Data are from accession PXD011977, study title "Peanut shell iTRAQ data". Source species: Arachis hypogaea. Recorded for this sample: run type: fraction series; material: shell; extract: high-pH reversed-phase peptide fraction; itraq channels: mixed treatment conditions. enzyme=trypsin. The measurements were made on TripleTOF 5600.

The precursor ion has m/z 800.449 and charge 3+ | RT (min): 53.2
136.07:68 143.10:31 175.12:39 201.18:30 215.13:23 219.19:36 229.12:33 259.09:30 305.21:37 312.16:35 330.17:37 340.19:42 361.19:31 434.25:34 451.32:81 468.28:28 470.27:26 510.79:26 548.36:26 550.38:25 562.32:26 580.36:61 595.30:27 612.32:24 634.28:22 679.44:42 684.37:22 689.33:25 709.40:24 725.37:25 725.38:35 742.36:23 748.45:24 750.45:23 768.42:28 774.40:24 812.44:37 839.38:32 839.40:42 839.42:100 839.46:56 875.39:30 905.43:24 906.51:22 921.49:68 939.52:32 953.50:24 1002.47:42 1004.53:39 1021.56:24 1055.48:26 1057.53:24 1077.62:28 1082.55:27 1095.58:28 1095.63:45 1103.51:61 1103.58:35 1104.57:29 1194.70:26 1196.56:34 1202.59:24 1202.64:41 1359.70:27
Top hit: IDTVPELPLVVSDAAEAVEK[+304.2054] - 0.90
Modifications: an iTRAQ 8-plex tag on K20
Bond coverage: 9 of 19
Marked peaks:
136.07 68 ?
143.10 31 ?
175.12 39 ?
201.18 30 ?
215.13 23 ?
219.19 36 ?
229.12 33 b_2
259.09 30 ?
305.21 37 ?
312.16 35 b_3-H2O
330.17 37 b_3
340.19 42 ?
361.19 31 ?
434.25 34 ?
451.32 81 y_1
468.28 28 ?
470.27 26 ?
510.79 26 ?
548.36 26 ?
550.38 25 ?
562.32 26 ?
580.36 61 y_2
595.30 27 ?
612.32 24 y_9^2
634.28 22 ?
679.44 42 y_3
684.37 22 ?
689.33 25 ?
709.40 24 ?
725.37 25 ?
725.38 35 ?
742.36 23 ?
748.45 24 ?
750.45 23 y_4
768.42 28 b_7
774.40 24 ?
812.44 37 ?
839.38 32 ?
839.40 42 ?
839.42 100 ?
839.46 56 ?
875.39 30 ?
905.43 24 ?
906.51 22 ?
921.49 68 ?
939.52 32 ?
953.50 24 ?
1002.47 42 ?
1004.53 39 ?
1021.56 24 ?
1055.48 26 ?
1057.53 24 ?
1077.62 28 b_10
1082.55 27 ?
1095.58 28 ?
1095.63 45 ?
1103.51 61 ?
1103.58 35 ?
1104.57 29 ?
1194.70 26 ?
1196.56 34 ?
1202.59 24 ?
1202.64 41 ?
1359.70 27 ?